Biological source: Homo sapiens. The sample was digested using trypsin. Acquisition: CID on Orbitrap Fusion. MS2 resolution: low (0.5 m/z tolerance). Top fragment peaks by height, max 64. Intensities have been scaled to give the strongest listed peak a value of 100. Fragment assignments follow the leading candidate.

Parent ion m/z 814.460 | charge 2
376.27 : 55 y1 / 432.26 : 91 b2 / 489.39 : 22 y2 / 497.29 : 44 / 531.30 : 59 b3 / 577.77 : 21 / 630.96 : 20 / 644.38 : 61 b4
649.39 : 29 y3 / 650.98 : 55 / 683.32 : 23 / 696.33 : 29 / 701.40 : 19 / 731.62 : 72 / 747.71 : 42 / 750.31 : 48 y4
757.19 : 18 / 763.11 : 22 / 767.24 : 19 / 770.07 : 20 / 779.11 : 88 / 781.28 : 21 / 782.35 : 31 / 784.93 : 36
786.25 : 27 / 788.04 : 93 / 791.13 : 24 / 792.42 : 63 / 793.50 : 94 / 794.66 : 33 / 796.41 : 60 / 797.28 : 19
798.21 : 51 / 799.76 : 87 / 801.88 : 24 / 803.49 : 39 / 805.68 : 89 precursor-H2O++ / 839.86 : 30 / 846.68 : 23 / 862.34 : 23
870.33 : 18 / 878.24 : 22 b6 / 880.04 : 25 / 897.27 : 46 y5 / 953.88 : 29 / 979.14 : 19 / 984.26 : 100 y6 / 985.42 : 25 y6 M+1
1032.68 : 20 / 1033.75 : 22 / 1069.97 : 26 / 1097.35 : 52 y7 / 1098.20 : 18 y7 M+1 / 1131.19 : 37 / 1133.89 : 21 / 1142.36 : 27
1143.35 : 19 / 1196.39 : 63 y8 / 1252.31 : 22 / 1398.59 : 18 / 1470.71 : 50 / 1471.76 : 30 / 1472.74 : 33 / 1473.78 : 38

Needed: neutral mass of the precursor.
1626.905 Da, i.e. (m/z − 1.00728) × 2.

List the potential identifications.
{"[+229.1629]-SDVISFTC[+57.0215]LK[+229.1629]": "very high"}

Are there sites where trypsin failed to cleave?
None were missed.

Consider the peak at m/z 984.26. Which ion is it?
The peak at m/z 984.26 is y6: the last 6 residues (SFTCLK), charge 1+.

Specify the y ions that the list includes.
y1, y2, y3, y4, y5, y6, y7 and y8.

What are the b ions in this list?
b2, b3, b4 and b6.